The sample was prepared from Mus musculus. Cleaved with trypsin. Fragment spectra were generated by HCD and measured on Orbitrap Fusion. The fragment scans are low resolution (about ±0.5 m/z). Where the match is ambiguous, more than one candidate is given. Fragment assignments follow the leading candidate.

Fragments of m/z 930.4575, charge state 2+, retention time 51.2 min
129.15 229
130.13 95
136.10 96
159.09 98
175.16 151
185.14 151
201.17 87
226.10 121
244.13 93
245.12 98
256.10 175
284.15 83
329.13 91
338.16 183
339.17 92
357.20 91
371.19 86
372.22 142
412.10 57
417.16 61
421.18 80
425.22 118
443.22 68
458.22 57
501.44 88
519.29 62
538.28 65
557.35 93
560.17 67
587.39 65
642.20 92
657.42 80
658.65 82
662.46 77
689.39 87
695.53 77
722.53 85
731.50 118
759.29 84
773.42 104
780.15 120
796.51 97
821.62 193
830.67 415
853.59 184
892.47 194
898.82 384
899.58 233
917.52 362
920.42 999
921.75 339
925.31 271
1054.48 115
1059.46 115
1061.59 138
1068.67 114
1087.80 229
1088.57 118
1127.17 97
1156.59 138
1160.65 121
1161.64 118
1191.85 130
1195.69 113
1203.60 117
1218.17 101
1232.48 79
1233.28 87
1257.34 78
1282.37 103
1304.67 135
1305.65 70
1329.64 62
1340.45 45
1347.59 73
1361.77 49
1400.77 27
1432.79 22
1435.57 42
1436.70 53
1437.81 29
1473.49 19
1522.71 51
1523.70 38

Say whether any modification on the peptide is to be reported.
No.

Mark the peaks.
175.16 = y1 +R | 773.42 = y6 | 1203.60 = y10 | 1304.67 = y11 +T | 1435.57 = y12 +M | 1522.71 = y13 +S | 830.67 = y14^2+ +H | 201.17 = b2 +TV | 338.16 = b3 +H | 425.22 = b4 +S | 657.42 = b6 +MT | 917.52 = b8 +ME | 1329.64 = b12 | 538.28 = b5-H2O | 921.75 = prec-H2O^2+ | 1305.65 = y11 M+1 | 1523.70 = y13 M+1

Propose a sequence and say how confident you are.
  TVHSMTMEGIEIENLR | high, 99%

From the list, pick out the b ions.
b2, b3, b4, b6, b8 and b12.

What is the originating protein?
Centromere-associated protein E (Cenpe, E9QKK1), residues 1308 to 1323.

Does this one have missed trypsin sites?
Zero missed sites.

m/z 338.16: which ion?
The annotation at m/z 338.16 is b3, which stands for the first 3 residues (TVH), charge 1+.